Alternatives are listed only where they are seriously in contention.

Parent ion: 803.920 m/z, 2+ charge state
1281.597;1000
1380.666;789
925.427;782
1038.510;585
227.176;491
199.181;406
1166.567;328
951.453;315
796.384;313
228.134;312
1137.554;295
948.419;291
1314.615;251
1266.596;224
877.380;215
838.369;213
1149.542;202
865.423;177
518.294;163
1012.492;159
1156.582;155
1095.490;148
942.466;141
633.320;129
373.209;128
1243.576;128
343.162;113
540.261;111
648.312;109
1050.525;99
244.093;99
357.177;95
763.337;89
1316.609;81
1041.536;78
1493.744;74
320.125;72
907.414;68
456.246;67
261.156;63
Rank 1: ILVDQIEYDETIR
Conf.: confident
Elemental formula: C71H115N17O25 | Bonds covered: 9 of 12 | Species: Saccharomyces cerevisiae | Residues whose order the peaks leave open: E10-R13
Peak labels:
1281.597;1000 <y10>
1380.666;789 <y11>
925.427;782 <y7>
1038.510;585 <y8>
227.176;491 <b2>
199.181;406 <a2>
1166.567;328 <y9>
951.453;315 <n/a>
796.384;313 <y6>
228.134;312 <n/a>
1137.554;295 <n/a>
948.419;291 <n/a>
1314.615;251 <n/a>
1266.596;224 <n/a>
877.380;215 <n/a>
838.369;213 <n/a>
1149.542;202 <y9-NH3>
865.423;177 <n/a>
518.294;163 <y4>
1012.492;159 <n/a>
1156.582;155 <n/a>
1095.490;148 <n/a>
942.466;141 <n/a>
633.320;129 <y5>
373.209;128 <n/a>
1243.576;128 <n/a>
343.162;113 <internal VDQ>
540.261;111 <n/a>
648.312;109 <n/a>
1050.525;99 <n/a>
244.093;99 <internal DQ>
357.177;95 <internal DQI>
763.337;89 <n/a>
1316.609;81 <n/a>
1041.536;78 <n/a>
1493.744;74 <y12>
320.125;72 <n/a>
907.414;68 <y7-H2O>
456.246;67 <internal LVDQ>
261.156;63 <n/a>

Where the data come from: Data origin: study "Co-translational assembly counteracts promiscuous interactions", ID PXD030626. The analysed material came from Saccharomyces cerevisiae. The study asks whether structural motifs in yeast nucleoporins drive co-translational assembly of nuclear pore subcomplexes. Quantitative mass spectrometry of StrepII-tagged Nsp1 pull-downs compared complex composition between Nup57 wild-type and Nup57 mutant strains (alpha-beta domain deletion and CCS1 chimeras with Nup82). Recorded for this sample: material: affinity pull-down eluate. enzyme=trypsin. Mass spectrometer used: Orbitrap Fusion Lumos. Processing: isotope clusters collapsed and converted to charge 1; other peaks left as measured.